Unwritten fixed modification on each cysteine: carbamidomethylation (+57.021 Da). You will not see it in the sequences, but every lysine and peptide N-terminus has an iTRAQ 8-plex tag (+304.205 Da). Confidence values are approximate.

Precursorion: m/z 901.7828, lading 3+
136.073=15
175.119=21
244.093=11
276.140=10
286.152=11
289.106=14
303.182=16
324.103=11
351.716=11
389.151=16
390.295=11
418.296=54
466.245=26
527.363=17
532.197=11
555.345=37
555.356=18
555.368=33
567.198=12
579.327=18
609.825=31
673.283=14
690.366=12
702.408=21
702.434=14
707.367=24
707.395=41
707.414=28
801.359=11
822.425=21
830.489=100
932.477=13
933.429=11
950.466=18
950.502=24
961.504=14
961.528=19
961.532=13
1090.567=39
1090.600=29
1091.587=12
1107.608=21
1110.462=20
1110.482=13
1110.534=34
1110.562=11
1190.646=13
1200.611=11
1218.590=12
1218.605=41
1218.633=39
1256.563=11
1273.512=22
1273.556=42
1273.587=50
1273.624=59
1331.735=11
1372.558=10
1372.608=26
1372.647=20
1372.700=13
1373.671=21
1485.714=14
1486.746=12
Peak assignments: y1 +R (175.119) | y2 +Q (303.182) | y3 +Y (466.245) | y4 +I (579.327) | y5 +Q (707.395) | y6 +D (822.425) | y7 +Q (950.466) | y8 +C (1110.482) | y9 +Y (1273.556) | y10 +V (1372.647) | y11 +I (1485.714) | b1 +L (418.296) | b2 +H (555.356) | b3 +F (702.434) | b3^2 (351.716) | b4 +Q (830.489) | b5 +M (961.528) | b6 +E (1090.567) | b7 +Q (1218.633) | b7^2 (609.825) | y2-NH3 (286.152) | y5-NH3 (690.366) | y7-NH3 (933.429) | b7-H2O (1200.611) | b9-NH3^2 (707.367) | b12-H2O^2 (932.477) | b15-H2O^2 (1110.534) | a1 (390.295) | a2 (527.363) | int QD (244.093) | int YC (324.103) | int QME (389.151) | imm(Y) (136.073)
Best hit: LHFQMEQIVYCQDQIYQR - 0.99
Modifications: only the fixed ones
Chemical formula: C113[13C]7H183N32[15N]O34S2
Calculated monoisotopic mass: 2702.3252 Da
Error: +0.5 ppm
Explained intensity: 55%
Backbone bonds with an ion: 17 of 17
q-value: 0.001
Source protein: Interferon-induced GTP-binding protein Mx1 (MX1, A0ABI7XYM1)
Residues the ladder does not order: none

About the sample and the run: This sample is of Felis catus origin. The sample: time: 7 days post-infection. The proteins were cleaved with trypsin. MS instrument: TripleTOF 5600.